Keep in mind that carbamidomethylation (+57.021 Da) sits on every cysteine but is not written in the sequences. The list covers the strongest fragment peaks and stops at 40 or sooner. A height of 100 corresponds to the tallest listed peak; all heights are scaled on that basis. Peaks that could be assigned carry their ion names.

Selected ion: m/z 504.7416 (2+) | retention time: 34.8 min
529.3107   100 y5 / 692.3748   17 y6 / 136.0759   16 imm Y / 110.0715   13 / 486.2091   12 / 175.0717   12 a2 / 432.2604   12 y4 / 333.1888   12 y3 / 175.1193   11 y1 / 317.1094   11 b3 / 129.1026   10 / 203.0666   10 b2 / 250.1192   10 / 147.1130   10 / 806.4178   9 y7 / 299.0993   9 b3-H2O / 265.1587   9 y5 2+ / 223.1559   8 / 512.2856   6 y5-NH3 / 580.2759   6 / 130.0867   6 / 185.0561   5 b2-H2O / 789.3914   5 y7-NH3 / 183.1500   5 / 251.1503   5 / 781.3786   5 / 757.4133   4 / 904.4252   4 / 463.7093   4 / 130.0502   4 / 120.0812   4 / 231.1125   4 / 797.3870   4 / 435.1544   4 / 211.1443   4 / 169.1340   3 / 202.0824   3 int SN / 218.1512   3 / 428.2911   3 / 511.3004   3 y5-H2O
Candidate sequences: {"DSNYPVGTR": "99%"}
Formula: C42H65N13O16
Theoretical neutral mass: 1007.4672 Da
Precursor error: +1.4 ppm
Bonds covered: 6 of 8
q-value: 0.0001
Measured neutral mass: 1007.469 Da
Residues whose order the peaks leave open: D1-S2, G7-T8

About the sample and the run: organism=Bombyx mori. Proteins were proteolysed with trypsin. Instrument and fragmentation method: Orbitrap Exploris 480, HCD.